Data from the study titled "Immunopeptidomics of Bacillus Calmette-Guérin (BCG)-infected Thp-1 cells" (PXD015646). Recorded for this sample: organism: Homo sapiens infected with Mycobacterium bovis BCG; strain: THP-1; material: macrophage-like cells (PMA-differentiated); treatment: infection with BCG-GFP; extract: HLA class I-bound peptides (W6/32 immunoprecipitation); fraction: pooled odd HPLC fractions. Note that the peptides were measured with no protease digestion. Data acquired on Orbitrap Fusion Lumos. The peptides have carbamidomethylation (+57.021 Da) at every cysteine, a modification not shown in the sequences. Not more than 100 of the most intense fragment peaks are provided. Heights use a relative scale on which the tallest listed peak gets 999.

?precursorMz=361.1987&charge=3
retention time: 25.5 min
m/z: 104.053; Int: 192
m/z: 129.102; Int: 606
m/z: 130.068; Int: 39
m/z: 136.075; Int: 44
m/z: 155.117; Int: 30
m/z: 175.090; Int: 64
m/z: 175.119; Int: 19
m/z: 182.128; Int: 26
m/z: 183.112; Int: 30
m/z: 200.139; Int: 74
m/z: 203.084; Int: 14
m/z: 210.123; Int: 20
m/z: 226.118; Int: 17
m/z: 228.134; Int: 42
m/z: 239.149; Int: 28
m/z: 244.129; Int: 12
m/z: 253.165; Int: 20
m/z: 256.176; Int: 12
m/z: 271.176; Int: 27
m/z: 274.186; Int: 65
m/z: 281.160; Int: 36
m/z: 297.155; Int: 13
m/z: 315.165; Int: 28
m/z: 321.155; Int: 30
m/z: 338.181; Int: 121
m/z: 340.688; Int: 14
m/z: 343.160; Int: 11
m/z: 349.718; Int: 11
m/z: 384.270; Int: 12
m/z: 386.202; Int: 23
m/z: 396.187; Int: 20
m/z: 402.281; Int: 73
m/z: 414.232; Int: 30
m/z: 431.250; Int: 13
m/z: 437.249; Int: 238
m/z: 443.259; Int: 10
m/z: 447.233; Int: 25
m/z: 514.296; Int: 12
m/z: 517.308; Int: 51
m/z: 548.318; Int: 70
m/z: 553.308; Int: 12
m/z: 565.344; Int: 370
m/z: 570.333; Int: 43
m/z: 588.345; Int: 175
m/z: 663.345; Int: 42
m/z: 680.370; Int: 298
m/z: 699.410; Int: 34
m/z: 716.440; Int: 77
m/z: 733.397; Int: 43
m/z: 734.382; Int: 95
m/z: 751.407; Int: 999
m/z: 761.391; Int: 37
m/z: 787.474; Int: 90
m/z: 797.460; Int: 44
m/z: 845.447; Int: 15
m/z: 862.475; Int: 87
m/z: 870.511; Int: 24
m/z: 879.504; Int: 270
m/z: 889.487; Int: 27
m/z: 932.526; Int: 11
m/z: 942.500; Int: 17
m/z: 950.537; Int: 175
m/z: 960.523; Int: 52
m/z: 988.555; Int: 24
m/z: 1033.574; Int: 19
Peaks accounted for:
* 104.05 = M immonium
* 136.08 = Y immonium
* 175.09 = a2
* 200.14 = AK internal
* 203.08 = b2
* 244.13 = DK internal
* 256.18 = VR internal
* 271.18 = AKA internal
* 315.17 = KAD internal
* 321.16 = y2-NH3
* 338.18 = y2
* 340.69 = y5++
* 384.27 = KVR internal
* 386.20 = AKAD internal
* 414.23 = ADKV internal
* 431.25 = y7-H2O++
* 437.25 = y3
* 443.26 = KADK internal
* 548.32 = y4-NH3
* 565.34 = y4
* 663.35 = y5-NH3
* 680.37 = y5
* 733.40 = y6-H2O
* 734.38 = y6-NH3
* 751.41 = y6
* 862.48 = y7-NH3
* 879.50 = y7
* 932.53 = y8-H2O
* 950.54 = y8
Putative peptide: MAKADKVRY
Match confidence: 0.99
Close rivals: none in contention
Mods: none; Elemental formula: C47H80N14O13S; Calculated mass: 1080.5750 Da; Precursor mass error: -0.7 ppm; Matched intensity: 64%; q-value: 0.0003; Source protein: High mobility group protein B3 (HMGB3, O15347); Location: 63-71; Measured neutral mass: 1080.574 Da; Residues the ladder does not order: R8-Y9